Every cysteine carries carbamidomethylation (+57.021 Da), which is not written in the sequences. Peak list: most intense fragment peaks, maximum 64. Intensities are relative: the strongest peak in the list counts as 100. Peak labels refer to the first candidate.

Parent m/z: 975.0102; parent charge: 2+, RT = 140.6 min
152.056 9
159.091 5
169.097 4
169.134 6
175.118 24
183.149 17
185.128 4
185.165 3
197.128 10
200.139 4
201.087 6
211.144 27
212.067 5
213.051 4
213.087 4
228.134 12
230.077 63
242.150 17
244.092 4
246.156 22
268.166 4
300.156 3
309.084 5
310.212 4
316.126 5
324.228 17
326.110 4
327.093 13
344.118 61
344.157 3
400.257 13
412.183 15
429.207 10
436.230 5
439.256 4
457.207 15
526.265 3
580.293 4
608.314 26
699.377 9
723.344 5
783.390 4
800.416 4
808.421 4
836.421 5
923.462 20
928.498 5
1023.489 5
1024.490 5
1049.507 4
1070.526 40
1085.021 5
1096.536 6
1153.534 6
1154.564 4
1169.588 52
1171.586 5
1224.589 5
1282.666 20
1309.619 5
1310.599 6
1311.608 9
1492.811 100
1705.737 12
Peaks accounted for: 175.118 (y1), 436.230 (y4), 608.314 (y6), 723.344 (y7), 836.421 (y8), 923.462 (y9), 1070.526 (y10), 1169.588 (y11), 1282.666 (y12), 1492.811 (y14), 230.077 (b2), 344.118 (b3), 457.207 (b4), 212.067 (b2-H2O), 213.051 (b2-NH3), 326.110 (b3-H2O), 327.093 (b3-NH3), 316.126 (a3), 429.207 (a4), 183.149 (internal LP-CO), 200.139 (internal NL-CO), 211.144 (internal LP), 228.134 (internal NL), 324.228 (internal LPL)
Top hit: DNNLPLIVFSLDTAGGFR 0.99
Mods: none | Monoisotopic mass: 1948.0054 Da | Cleavages seen: 12 of 17 | Protein: Uridylate kinase (pyrH, Q5LSV4) | Protein positions: 220-237 | Taxon: Ruegeria pomeroyi | Order not fixed by the main ion series: D1-N2, P5-L6, T13-A14, G15-F17

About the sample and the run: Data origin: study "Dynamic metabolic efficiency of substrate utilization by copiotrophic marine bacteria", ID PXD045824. The study covers Alteromonas macleodii and Ruegeria pomeroyi DSS-3. The sample: strain: DSS-3; material: cells; medium: glucose + acetate. Protease used: trypsin. For these measurements the instrument was Orbitrap Fusion.